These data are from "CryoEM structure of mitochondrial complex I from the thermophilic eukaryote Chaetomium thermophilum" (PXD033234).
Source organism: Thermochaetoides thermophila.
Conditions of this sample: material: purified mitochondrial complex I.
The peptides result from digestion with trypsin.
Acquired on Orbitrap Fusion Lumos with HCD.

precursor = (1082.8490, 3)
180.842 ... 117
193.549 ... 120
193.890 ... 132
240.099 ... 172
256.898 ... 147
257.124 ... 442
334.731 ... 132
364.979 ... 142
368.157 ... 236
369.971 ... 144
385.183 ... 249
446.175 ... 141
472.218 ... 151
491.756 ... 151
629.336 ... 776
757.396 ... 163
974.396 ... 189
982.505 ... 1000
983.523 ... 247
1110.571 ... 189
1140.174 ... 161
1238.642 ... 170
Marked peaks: {"982.505": "y8", "629.336": "y5", "257.124": "int(QQ)", "385.183": "int(QQQ)", "1110.571": "y9", "1238.642": "y10", "757.396": "y6", "472.218": "b4", "491.756": "y8²⁺"}
Proposed peptide: SQQQQQQQQQQQQQQQQQPQQPQTQR
Confidence: 60%